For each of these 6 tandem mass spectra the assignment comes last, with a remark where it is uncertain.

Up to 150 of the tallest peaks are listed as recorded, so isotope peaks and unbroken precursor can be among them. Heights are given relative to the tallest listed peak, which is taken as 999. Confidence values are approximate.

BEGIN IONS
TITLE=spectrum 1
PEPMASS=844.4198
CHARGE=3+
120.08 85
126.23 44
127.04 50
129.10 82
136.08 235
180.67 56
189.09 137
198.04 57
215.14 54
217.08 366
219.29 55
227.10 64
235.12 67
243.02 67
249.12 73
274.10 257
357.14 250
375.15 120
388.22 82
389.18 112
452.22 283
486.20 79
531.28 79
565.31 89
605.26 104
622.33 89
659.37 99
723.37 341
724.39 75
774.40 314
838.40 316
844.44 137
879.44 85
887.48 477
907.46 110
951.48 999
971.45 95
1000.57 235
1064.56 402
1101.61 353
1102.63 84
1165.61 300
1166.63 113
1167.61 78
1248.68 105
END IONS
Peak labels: nothing assigned
Candidate: not identified
Measured neutral mass: 2530.238 Da

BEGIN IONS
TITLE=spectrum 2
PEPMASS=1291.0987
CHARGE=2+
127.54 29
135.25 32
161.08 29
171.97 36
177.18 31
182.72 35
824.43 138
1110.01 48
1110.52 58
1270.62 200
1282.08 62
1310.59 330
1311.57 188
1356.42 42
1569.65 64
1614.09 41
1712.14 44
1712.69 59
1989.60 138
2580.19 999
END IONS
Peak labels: nothing assigned
Candidate: unknown
Measured neutral mass: 2580.183 Da

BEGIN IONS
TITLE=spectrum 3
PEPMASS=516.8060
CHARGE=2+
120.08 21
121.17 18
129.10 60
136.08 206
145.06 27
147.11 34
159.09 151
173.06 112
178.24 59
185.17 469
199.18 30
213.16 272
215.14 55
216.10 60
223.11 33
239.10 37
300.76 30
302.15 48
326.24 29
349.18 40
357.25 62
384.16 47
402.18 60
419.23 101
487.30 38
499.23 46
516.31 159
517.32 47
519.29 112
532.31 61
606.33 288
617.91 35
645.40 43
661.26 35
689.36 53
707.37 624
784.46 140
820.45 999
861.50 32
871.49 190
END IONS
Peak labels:
* 349.18 = y3
* 519.29 = y5
* 606.33 = y6
* 707.37 = y7
* 820.45 = y8
* 213.16 = b2
* 326.24 = b3
* 689.36 = y7-H2O
* 185.17 = a2
* 215.14 = int IT
Candidate: VIITSAVSSR
Confidence: fairly high
Error: -0.1 ppm
Bonds covered: 5 of 9
Source protein: BRCA2-interacting transcriptional repressor EMSY (LOC113493186, A0A7E5VEX5)
Measured neutral mass: 1031.597 Da

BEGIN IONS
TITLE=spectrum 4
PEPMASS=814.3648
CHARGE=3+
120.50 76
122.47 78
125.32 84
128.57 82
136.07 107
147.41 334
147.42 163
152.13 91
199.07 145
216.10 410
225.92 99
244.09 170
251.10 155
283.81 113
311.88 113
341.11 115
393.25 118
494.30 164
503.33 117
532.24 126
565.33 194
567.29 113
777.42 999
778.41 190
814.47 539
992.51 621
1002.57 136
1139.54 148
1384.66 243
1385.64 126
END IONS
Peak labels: nothing assigned
Candidate: unidentified
Measured neutral mass: 2440.073 Da

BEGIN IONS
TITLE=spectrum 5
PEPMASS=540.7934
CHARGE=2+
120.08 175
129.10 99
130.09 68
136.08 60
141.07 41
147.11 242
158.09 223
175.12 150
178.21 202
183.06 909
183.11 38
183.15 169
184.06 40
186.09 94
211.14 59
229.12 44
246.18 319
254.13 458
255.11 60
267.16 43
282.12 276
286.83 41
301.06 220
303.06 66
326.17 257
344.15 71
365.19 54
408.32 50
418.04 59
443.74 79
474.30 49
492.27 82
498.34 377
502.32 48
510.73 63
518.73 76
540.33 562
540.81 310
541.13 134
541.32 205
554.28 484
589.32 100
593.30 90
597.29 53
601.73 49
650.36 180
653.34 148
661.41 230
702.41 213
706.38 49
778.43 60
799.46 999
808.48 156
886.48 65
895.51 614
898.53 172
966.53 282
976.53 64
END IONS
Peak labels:
* 175.12 = y1
* 498.34 = y4
* 661.41 = y5
* 808.48 = y6
* 895.51 = y7
* 966.53 = y8
* 186.09 = b2
* 255.11 = b3-H2O
* 158.09 = a2
* 120.08 = imm F
* 136.08 = imm Y
Candidate: NASFYPILR
Confidence: fairly high
Error: -3.8 ppm
Bonds covered: 6 of 8
Source protein: DNA ligase 4 (LOC113502020, A0A7E5WGC1)
Measured neutral mass: 1079.572 Da

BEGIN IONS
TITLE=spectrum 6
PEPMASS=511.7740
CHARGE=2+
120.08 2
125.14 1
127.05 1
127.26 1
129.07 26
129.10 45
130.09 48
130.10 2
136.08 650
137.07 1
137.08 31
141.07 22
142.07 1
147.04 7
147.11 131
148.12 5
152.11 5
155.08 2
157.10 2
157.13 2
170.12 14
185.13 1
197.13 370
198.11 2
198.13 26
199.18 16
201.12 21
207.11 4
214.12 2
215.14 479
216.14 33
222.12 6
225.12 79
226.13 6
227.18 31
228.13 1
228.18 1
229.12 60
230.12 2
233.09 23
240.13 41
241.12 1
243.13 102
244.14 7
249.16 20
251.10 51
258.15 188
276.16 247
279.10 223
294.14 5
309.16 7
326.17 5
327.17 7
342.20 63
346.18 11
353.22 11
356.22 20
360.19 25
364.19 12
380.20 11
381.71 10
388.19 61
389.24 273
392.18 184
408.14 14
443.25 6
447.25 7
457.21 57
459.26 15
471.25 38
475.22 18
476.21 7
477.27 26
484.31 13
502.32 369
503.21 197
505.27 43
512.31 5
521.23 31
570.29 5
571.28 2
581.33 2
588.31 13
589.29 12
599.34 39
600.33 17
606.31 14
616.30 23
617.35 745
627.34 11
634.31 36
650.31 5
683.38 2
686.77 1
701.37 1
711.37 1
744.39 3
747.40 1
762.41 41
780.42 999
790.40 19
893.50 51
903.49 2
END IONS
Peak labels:
* 147.11 = y1
* 276.16 = y2
* 389.24 = y3
* 502.32 = y4
* 617.35 = y5
* 780.42 = y6
* 893.50 = y7
* 447.25 = y7^2
* 243.13 = b2
* 521.23 = b4
* 634.31 = b5
* 747.40 = b6
* 129.10 = y1-H2O
* 130.09 = y1-NH3
* 258.15 = y2-H2O
* 484.31 = y4-H2O
* 599.34 = y5-H2O
* 762.41 = y6-H2O
* 381.71 = y6-H2O^2
* 225.12 = b2-H2O
* 388.19 = b3-H2O
* 503.21 = b4-H2O
* 616.30 = b5-H2O
* 215.14 = a2
* 606.31 = a5
* 199.18 = int LL-CO
* 201.12 = int DL-CO
* 227.18 = int LL
* 229.12 = int DL
* 251.10 = int YD-CO
* 279.10 = int YD
* 342.20 = int DLL
* 356.22 = int LLE
* 392.18 = int LYD
* 471.25 = int DLLE
* 505.27 = int LYDL
* 136.08 = imm Y
* 130.10 = y1-H2O M+1
* 137.08 = imm Y M+1
* 148.12 = y1 M+1
* 216.14 = a2 M+1
* 226.13 = b2-H2O M+1
* 228.18 = int LL M+1
* 230.12 = int DL M+1
* 244.14 = b2 M+1
Candidate: ELYDLLEK
Confidence: high
Error: +0.3 ppm
Bonds covered: 7 of 7
Source protein: Proteasome assembly chaperone 1 (LOC113498302, A0A7E5W1A8)
Measured neutral mass: 1021.533 Da

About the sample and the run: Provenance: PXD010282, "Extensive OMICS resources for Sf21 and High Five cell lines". The study covers Spodoptera frugiperda and Trichoplusia ni. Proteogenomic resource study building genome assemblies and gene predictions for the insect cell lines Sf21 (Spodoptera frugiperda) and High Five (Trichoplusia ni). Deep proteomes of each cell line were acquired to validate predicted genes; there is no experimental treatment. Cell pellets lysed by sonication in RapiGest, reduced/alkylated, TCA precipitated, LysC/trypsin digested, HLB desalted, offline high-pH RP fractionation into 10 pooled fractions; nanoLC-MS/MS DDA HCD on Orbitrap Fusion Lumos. Proteins were digested with trypsin. Multiply charged fragments may be listed at their singly charged m/z, since the data were charge-deconvoluted.